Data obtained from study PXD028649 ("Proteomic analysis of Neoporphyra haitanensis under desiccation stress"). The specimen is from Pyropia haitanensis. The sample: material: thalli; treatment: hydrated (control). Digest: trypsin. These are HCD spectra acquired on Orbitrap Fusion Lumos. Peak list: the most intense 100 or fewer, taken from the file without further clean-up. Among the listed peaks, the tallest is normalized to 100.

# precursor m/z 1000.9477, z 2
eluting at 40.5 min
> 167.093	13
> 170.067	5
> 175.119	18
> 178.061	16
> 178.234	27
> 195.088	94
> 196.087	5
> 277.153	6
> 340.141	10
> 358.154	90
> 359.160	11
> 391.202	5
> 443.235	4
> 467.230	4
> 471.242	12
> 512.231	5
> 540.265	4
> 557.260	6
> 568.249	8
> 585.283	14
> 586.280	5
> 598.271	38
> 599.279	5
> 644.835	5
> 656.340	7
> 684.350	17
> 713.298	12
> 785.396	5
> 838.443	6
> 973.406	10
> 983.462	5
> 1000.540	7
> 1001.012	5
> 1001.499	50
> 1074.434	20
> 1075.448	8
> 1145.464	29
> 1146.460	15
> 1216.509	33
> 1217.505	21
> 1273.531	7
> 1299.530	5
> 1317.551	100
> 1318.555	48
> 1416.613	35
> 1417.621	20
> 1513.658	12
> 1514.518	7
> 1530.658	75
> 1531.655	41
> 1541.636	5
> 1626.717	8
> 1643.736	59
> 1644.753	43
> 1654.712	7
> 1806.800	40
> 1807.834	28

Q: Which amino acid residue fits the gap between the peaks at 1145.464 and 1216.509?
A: The interval measures 71.045 and matches alanine (A), residue mass 71.037.

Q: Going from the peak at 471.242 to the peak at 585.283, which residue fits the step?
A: The gap amounts to 114.041; the matching residue is asparagine (N) at residue mass 114.043.

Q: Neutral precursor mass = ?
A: Computed: 1999.881 Da. Method: (m/z − 1.00728) × 2.

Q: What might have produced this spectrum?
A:
1. GHYLNVTAATMEDMYER 99%

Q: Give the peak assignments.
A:
* 167.093 = a2
* 175.119 = y1
* 195.088 = b2
* 277.153 = internal YL
* 340.141 = b3-H2O
* 358.154 = b3
* 359.160 = b3+i
* 391.202 = internal YLN
* 467.230 = y3
* 471.242 = b4
* 568.249 = b5-NH3
* 585.283 = b5
* 598.271 = y4
* 599.279 = y4+i
* 684.350 = b6
* 713.298 = y5
* 785.396 = b7
* 1074.434 = y8
* 1145.464 = y9
* 1146.460 = y9+i
* 1216.509 = y10
* 1217.505 = y10+i
* 1299.530 = y11-H2O
* 1317.551 = y11
* 1318.555 = y11+i
* 1416.613 = y12
* 1417.621 = y12+i
* 1513.658 = y13-NH3
* 1530.658 = y13
* 1531.655 = y13+i
* 1626.717 = y14-NH3
* 1643.736 = y14
* 1644.753 = y14+i
* 1806.800 = y15

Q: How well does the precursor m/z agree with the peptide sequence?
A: The calculated m/z comes out at 1000.9457, for an error of +2.0 ppm.

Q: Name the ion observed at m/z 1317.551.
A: The peak at m/z 1317.551 is y11: the last 11 residues (TAATMEDMYER), charge 1+.

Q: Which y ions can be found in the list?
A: y1, y3, y4, y5, y8, y9, y10, y11, y12, y13, y14 and y15.